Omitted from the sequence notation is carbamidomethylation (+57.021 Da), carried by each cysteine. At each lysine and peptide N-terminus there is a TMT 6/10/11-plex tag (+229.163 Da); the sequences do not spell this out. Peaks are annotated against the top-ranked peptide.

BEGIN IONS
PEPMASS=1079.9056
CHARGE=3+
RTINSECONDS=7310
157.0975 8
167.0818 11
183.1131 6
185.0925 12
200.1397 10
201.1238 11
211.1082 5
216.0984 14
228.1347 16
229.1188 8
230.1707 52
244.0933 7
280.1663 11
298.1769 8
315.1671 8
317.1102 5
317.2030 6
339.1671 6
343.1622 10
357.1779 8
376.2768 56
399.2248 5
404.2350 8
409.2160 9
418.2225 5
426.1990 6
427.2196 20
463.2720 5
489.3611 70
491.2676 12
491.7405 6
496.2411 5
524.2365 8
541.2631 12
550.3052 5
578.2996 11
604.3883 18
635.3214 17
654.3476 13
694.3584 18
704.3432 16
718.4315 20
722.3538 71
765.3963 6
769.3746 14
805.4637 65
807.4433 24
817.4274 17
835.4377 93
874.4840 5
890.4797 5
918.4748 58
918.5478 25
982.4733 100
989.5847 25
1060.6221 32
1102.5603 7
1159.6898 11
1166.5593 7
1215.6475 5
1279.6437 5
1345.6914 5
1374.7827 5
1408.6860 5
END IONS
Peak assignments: 376.2768 is y1+ +K; 489.3611 is y2+ +L; 604.3883 is y3+ +D; 718.4315 is y4+ +N; 805.4637 is y5+ +S; 918.5478 is y6+ +I; 989.5847 is y7+ +A; 1060.6221 is y8+ +A; 1159.6898 is y9+ +V; 1374.7827 is y11+ +SQ; 317.2030 is b1+ +S; 404.2350 is b2+ +S; 491.2676 is b3+ +S; 578.2996 is b4+ +S; 635.3214 is b5+ +G; 722.3538 is b6+ +S; 835.4377 is b7+ +L; 982.4733 is b8+ +M(+15.99); 1166.5593 is b10+ +PS; 1279.6437 is b11+ +L; 1408.6860 is b12+ +E; 704.3432 is b6-H2O+; 817.4274 is b7-H2O+; 918.4748 is b8-CH4SO+; 1102.5603 is b10-CH4SO+; 1215.6475 is b11-CH4SO+; 463.2720 is a3+; 550.3052 is a4+; 694.3584 is a6+; 807.4433 is a7+; 157.0975 is int(PS-CO); 167.0818 is int(PS-H2O); 183.1131 is int(SL-H2O); 185.0925 is int(PS); 200.1397 is int(NL-CO); 201.1238 is int(SL); 216.0984 is int(SQ); 228.1347 is int(NL); 229.1188 is int(LD); 244.0933 is int(EN); 280.1663 is int(PSL-H2O); 298.1769 is int(PSL); 315.1671 is int(SQV); 317.1102 is int(SND); 339.1671 is int(LEN-H2O); 343.1622 is int(NLD); 357.1779 is int(LEN); 427.2196 is int(PSLE); 541.2631 is int(PSLEN); 654.3476 is int(PSLENL); 230.1707 is tag ion
Likeliest peptide: SSSSGSLM(+15.99)PSLENLDLSQVAAISNDLK
Est. probability: 99%
PTMs: oxidation on M8; Elemental formula: C131[13C]8H235N33[15N]2O50S; Calculated mass: 3236.6852 Da; Mass error: +3.0 ppm; Share of listed intensity explained: 93%; Cleavages seen: 21 of 26; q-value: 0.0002; Species: Mus musculus; Measured neutral mass: 3236.695 Da; Cleavage: one end was not made by the enzyme

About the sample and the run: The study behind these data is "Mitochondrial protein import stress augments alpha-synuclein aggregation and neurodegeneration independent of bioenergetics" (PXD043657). The sample analysed here came from Mus musculus. Experimental condition: material: spinal cord, Triton X-100 insoluble fraction; extract: 0.5% Triton X-100 insoluble fraction. Protease used: trypsin. Spectra were acquired on Orbitrap Fusion Lumos.